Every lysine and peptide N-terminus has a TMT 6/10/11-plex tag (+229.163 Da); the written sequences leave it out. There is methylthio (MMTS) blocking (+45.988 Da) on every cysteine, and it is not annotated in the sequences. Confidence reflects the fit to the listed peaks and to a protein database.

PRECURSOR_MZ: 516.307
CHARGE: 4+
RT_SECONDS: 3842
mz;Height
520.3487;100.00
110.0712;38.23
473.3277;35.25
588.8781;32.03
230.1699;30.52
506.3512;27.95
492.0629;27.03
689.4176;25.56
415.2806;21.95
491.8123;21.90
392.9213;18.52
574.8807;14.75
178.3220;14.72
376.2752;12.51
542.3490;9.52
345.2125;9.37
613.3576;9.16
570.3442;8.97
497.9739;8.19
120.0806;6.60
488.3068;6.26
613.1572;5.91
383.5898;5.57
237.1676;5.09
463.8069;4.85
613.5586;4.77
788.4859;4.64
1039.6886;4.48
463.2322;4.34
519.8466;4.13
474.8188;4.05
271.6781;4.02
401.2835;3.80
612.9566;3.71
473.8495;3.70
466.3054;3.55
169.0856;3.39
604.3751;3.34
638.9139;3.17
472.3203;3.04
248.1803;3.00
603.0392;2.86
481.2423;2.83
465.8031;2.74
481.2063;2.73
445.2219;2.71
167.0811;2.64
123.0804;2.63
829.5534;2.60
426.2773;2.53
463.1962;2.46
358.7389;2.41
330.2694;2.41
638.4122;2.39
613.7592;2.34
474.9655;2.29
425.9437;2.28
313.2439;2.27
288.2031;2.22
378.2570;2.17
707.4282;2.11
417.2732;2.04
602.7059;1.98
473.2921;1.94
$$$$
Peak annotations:
| m/z | ion |
|---|---|
| 520.35 | b5^2 |
| 110.07 | imm. H |
| 473.33 | y2 |
| 588.88 | b6^2 |
| 230.17 | tag ion |
| 492.06 | precursor-H3PO4^4+i |
| 689.42 | y4-H3PO4 |
| 415.28 | b3^2 |
| 491.81 | precursor-H3PO4^4 |
| 392.92 | b6^3 |
| 376.28 | y1 |
| 542.35 | y3-H3PO4 |
| 345.21 | y4-H3PO4^2 |
| 120.08 | imm. F |
| 237.17 | y2^2 |
| 463.81 | b4^2 |
| 788.49 | y5-H3PO4 |
| 1039.69 | b5 |
| 271.68 | y3-H3PO4^2 |
| 638.91 | b7^2+i |
| 829.55 | b3 |
| 426.28 | b7^3+i |
| 358.74 | b2^2 |
| 638.41 | b7^2 |
| 474.97 | b8^3 |
| 425.94 | b7^3 |
Candidate sequences:
#1 EKIPLHVFS[Phospho]PK, near certain
Mods: phosphorylation on S9
Share of listed intensity explained: 70%

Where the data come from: Organism(s): Mus musculus. Sample conditions: strain: C57BL/6J; material: quadriceps muscle; extract: TiO2 phosphopeptide enrichment (acetyl-lysine flow-through); sex: female; mixed groups: young, aged, aged + Corylin, pooled reference. Proteins were proteolysed with trypsin. Data acquired on Orbitrap Fusion Lumos.